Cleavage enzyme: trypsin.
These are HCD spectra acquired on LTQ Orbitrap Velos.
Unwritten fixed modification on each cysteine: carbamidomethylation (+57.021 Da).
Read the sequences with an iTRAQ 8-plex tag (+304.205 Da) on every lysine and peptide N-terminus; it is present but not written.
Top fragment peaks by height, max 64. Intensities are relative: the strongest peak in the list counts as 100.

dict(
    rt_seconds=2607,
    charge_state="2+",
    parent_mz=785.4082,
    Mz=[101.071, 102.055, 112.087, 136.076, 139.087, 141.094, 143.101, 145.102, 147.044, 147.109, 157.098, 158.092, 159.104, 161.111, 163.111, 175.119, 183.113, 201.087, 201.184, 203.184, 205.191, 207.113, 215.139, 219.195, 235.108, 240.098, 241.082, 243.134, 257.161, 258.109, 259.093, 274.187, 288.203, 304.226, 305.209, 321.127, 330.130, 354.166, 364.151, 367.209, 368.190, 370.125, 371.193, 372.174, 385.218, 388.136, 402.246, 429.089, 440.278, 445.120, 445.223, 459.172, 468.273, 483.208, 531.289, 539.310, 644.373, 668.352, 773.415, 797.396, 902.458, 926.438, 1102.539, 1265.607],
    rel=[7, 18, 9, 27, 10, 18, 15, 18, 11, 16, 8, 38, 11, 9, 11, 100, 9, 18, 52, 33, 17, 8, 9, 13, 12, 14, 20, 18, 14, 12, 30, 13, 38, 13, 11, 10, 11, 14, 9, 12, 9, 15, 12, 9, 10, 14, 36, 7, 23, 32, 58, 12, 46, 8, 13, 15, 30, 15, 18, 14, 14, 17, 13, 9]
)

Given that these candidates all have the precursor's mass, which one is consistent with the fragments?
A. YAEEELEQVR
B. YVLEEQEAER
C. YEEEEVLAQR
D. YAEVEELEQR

The peptide is YAEEELEQVR (A). Compare the matched b and y ions: 13 for A, 3 for B, 3 for C and 6 for D.

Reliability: firm
Peak labels:
- 175.119: y(1)
- 274.187: y(2)
- 402.246: y(3)
- 531.289: y(4)
- 644.373: y(5)
- 773.415: y(6)
- 902.458: y(7)
- 1102.539: y(9)
- 468.273: b(1)
- 539.310: b(2)
- 668.352: b(3)
- 797.396: b(4)
- 926.438: b(5)
- 158.092: y(1)-17
- 257.161: y(2)-17
- 385.218: y(3)-17
- 440.278: a(1)
- 330.130: internal AEE
- 354.166: internal EEL-18
- 370.125: internal EEE-18
- 371.193: internal LEQ
- 372.174: internal EEL
- 388.136: internal EEE
- 459.172: internal AEEE
- 101.071: imm. Q
- 102.055: imm. E
- 112.087: imm. R-17
- 136.076: imm. Y
- 305.209: whole tag